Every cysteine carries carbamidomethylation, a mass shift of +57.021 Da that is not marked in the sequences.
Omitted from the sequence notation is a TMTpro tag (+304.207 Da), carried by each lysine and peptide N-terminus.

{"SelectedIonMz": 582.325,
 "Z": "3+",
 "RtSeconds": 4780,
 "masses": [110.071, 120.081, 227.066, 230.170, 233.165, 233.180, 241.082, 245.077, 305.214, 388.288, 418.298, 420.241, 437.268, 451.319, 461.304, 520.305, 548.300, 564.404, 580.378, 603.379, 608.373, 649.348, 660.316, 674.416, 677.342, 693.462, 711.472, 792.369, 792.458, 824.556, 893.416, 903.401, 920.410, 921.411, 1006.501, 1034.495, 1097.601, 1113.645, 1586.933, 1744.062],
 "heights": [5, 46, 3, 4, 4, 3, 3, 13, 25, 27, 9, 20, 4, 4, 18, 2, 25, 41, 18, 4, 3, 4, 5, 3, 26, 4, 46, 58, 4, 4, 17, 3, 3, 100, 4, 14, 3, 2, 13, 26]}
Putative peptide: DQEDEIFKL, near certain, 99%
Formula: C66[13C]14H127N13[15N]4O25
Calculated mass: 1743.9540 Da
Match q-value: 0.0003
Source protein: LysM and putative peptidoglycan-binding domain-containing protein 1 (Lysmd1, Q5HZA4)
Position in protein: 219-227
Neutral mass: 1743.953 Da
Explained peaks: 120.081 -> Imm-F, 227.066 -> int(ED-H2O), 245.077 -> int(ED), 305.214 -> cleaved tag, 420.241 -> b1+, 520.305 -> a2+, 548.300 -> b2+, 564.404 -> y2+, 580.378 -> int(FK), 649.348 -> a3+, 660.316 -> b3-NH3+, 677.342 -> b3+, 693.462 -> y3-H2O+, 711.472 -> y3+, 792.369 -> b4+, 824.556 -> y4+, 893.416 -> a5+, 903.401 -> b5-H2O+, 921.411 -> b5+, 1006.501 -> a6+, 1034.495 -> b6+

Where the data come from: Taxon: Rattus norvegicus. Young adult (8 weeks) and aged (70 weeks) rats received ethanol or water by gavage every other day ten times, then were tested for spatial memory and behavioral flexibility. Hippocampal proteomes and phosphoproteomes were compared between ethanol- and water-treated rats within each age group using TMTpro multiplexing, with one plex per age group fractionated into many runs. Sample conditions: material: hippocampus; time: aged (70 weeks old at start); tmt mix: ethanol gavage and water gavage rats; fraction: 15. Proteolytic enzyme: trypsin. Instrument for these spectra: Q Exactive HF.